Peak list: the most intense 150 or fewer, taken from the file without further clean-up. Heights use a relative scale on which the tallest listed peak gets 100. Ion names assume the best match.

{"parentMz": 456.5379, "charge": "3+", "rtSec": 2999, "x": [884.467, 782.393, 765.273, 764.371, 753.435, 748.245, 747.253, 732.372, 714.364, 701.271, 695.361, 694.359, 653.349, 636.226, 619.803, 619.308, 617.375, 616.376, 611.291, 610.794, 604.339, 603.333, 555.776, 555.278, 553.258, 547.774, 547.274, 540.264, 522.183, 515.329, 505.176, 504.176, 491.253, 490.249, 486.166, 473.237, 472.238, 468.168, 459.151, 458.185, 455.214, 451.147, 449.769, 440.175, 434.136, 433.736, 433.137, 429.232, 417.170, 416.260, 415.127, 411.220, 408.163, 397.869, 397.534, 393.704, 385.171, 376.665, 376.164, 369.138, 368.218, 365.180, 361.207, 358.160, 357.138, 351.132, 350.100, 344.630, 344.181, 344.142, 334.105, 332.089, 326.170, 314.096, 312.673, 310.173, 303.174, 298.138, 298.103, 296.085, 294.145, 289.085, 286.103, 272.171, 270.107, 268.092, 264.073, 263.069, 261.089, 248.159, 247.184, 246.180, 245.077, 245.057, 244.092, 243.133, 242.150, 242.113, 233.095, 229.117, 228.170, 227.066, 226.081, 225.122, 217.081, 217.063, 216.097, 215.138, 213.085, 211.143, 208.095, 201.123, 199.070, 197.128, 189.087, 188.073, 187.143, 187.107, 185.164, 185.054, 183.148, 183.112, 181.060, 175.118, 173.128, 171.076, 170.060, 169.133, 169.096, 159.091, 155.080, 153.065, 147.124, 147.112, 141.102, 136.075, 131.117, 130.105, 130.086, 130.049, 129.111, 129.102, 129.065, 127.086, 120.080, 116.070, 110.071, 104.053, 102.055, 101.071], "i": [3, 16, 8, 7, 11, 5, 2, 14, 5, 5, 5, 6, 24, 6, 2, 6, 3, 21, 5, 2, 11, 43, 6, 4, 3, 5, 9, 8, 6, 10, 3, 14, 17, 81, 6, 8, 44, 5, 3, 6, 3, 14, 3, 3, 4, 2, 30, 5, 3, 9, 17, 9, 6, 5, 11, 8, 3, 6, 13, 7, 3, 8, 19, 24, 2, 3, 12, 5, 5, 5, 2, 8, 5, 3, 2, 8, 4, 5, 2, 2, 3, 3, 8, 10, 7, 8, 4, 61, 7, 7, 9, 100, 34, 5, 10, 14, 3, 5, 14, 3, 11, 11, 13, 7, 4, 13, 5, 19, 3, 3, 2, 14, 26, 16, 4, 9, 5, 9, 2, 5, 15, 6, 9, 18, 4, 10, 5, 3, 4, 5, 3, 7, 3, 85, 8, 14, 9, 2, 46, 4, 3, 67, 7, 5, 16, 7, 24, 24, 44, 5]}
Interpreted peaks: 147.112 y1 +K, 246.180 y2 +V, 361.207 y3 +D, 490.249 y4 +E, 603.333 y5 +I, 732.372 y6 +E, 263.069 b2 +M(ox)D, 350.100 b3 +S, 451.147 b4 +T, 522.183 b5 +A, 636.226 b6 +N, 765.273 b7 +E, 129.102 y1-H2O, 130.086 y1-NH3, 228.170 y2-H2O, 344.181 y3-NH3, 472.238 y4-H2O, 714.364 y6-H2O, 199.070 b2-CH4SO, 245.057 b2-H2O, 286.103 b3-CH4SO, 332.089 b3-H2O, 433.137 b4-H2O, 458.185 b5-CH4SO, 504.176 b5-H2O, 701.271 b7-CH4SO, 747.253 b7-H2O, 748.245 b7-NH3, 171.076 int. ST-H2O, 189.087 int. ST, 215.138 int. EI-CO, 216.097 int. NE-CO, 217.081 int. ED-CO, 225.122 int. EI-H2O, 226.081 int. NE-H2O, 227.066 int. ED-H2O, 243.133 int. EI, 244.092 int. NE, 245.077 int. ED, 344.142 int. EDV, 358.160 int. IED, 102.055 E immonium, 104.053 M immonium, 247.184 y2 isotope, 264.073 b2 isotope, 434.136 b4-H2O isotope, 473.237 y4-H2O isotope, 491.253 y4 isotope, 505.176 b5-H2O isotope, 604.339 y5 isotope
Possible peptides: {"M(ox)DSTANEIEDVK": 0.99}
PTMs: oxidation on M1
Chemical formula: C54H90N14O25S
Calculated monoisotopic mass: 1366.5922 Da
Precursor mass error: -0.3 ppm
Share of listed intensity explained: 60%
Bond coverage: 10 of 11
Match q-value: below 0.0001
Organism: Mytilus edulis
Neutral mass: 1366.592 Da
Order taken from the database: M1-D2

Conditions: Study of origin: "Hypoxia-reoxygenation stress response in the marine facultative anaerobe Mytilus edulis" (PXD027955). The sample was taken from Mytilus edulis. Sample details: material: digestive gland mitochondria; extract: phosphoprotein enrichment; treatment: normoxic control. Digestion protease: trypsin. Tandem mass spectra were obtained on Q Exactive.